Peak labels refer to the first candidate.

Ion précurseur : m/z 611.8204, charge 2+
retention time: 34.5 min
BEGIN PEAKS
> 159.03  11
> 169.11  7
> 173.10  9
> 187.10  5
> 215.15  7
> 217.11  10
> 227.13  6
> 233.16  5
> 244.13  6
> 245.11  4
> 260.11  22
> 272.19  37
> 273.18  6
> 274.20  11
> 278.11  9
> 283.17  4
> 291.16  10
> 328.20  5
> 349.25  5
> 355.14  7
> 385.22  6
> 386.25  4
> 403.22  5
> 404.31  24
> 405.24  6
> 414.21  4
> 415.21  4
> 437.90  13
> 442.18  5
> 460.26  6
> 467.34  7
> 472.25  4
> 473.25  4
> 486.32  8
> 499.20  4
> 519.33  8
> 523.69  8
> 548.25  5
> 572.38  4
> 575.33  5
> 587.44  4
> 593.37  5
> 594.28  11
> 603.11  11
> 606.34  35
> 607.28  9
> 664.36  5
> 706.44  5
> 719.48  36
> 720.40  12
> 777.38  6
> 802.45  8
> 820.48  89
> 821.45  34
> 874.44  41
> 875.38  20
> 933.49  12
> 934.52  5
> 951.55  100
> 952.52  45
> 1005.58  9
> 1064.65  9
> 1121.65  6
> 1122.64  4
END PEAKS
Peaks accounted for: b2 (159.03), y2-NH3 (217.11), a3 (244.13), b3 (272.19), y3-NH3 (274.20), y3 (291.16), b4-H2O (385.22), b4 (403.22), y4 (404.31), y4 iso1 (405.24), b5-H2O (486.32), y5 (519.33), parent-H2O 2+ (603.11), y6 (606.34), y6 iso1 (607.28), y7 (719.48), y7 iso1 (720.40), y8-H2O (802.45), y8 (820.48), y8 iso1 (821.45), y9-H2O (933.49), y9 (951.55), y9 iso1 (952.52), y10 (1064.65), y11 (1121.65), y11 iso1 (1122.64)
Hits:
* TGIMTLSDLGSK, probability 99%
Precursor error: -1.0 ppm | Intensity explained: 66% | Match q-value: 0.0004 | Observed mass: 1221.626 Da | Stretches of unproven order: G10-K12

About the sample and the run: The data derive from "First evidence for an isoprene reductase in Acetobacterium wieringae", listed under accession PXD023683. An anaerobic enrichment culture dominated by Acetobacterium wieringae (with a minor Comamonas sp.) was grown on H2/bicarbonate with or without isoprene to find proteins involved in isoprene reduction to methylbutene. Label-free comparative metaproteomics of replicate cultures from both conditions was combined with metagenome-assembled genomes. Recorded for this sample: organism: enrichment culture (Acetobacterium wieringae and Comamonas sp.); material: cells; medium: H2/bicarbonate minimal medium; treatment: no isoprene; time: 10 days. The proteins were cleaved with trypsin. Data were collected with HCD fragmentation on Orbitrap Fusion Lumos. Fragments were measured at unit resolution, so match them within 0.5 m/z.